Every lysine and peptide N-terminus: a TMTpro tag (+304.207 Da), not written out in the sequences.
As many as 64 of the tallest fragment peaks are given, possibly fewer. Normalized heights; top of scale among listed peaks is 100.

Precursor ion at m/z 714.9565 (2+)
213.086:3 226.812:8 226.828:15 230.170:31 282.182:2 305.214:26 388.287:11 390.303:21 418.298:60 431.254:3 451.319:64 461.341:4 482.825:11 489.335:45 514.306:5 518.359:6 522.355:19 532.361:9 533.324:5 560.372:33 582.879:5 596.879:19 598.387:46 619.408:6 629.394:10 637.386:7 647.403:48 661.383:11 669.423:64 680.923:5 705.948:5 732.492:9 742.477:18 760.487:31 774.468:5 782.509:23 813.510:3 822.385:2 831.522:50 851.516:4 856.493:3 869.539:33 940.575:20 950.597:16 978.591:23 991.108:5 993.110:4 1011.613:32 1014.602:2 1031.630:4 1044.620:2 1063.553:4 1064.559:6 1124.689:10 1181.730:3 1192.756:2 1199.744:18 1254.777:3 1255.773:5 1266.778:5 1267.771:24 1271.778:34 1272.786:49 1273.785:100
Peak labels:
* 305.214 = whole tag
* 390.303 = a1
* 418.298 = b1
* 451.319 = y1
* 461.341 = a2
* 489.335 = b2
* 560.372 = b3
* 598.387 = y2
* 619.408 = a4
* 629.394 = b4-H2O
* 647.403 = b4
* 669.423 = y3
* 705.948 = precursor-H2O^2
* 732.492 = a5
* 742.477 = b5-H2O
* 760.487 = b5
* 782.509 = y4
* 813.510 = b6-H2O
* 831.522 = b6
* 869.539 = y5
* 940.575 = y6
* 950.597 = a7
* 978.591 = b7
* 1011.613 = y7
Interpretation: LAASIAFK (high, 99%)
Theoretical neutral mass: 1427.8997 Da
Error: -0.9 ppm
Order not shown by the fragments: none

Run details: Proteins were proteolysed with trypsin. MS/MS acquired on Orbitrap Fusion Lumos.